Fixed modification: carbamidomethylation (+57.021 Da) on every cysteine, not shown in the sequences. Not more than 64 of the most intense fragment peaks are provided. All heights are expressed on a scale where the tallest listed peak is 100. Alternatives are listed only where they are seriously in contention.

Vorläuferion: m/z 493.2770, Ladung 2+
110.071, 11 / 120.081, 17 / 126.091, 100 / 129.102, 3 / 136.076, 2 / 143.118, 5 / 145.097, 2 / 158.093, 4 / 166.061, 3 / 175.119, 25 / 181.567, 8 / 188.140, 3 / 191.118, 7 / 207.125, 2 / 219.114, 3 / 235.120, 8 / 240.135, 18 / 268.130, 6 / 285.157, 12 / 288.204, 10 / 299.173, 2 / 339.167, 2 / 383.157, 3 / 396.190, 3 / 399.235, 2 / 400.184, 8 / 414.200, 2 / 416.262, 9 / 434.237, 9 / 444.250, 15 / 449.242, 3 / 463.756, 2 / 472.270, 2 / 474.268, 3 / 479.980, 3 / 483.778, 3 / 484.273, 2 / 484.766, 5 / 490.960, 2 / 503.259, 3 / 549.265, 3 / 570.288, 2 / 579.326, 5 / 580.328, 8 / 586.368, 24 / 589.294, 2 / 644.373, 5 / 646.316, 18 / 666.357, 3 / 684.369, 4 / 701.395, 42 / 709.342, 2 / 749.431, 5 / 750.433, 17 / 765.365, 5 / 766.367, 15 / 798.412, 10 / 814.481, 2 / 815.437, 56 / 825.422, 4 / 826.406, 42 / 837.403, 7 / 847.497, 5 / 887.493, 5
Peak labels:
m/z 175.119: y1
m/z 288.204: y2
m/z 416.262: y3
m/z 586.368: y4
m/z 701.395: y5
m/z 815.437: y6
m/z 285.157: b2
m/z 400.184: b3
m/z 570.288: b4
m/z 158.093: y1-NH3
m/z 399.235: y3-NH3
m/z 684.369: y5-NH3
m/z 798.412: y6-NH3
m/z 268.130: b2-NH3
m/z 383.157: b3-NH3
m/z 143.118: a1
m/z 484.273: precursor-H2O^2
m/z 484.766: precursor-NH3^2
m/z 414.200: internal DK[+42.0106]Q
m/z 126.091: immonium K(ac)-NH3
Possible sequences:
  K[+42.0106]NDK[+42.0106]QLR (confidence 90%)
Modifications: acetylation on K1 and acetylation on K4
Elemental formula: C41H72N14O14
Precursor error: +4.3 ppm
Share of listed intensity explained: 53%
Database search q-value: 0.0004
Protein: Protein ICE2 (ICE2, P40499)
Protein positions: 403-409

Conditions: The biological material was derived from Saccharomyces cerevisiae. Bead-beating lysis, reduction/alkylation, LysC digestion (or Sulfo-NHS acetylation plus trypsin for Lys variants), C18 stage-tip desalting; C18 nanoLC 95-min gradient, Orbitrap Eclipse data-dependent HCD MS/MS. Sample details: material: cells; medium: medium lacking leucine and uracil. Peptides were generated by digestion with trypsin. Mass spectrometer: Orbitrap Eclipse. Fragmentation method: HCD.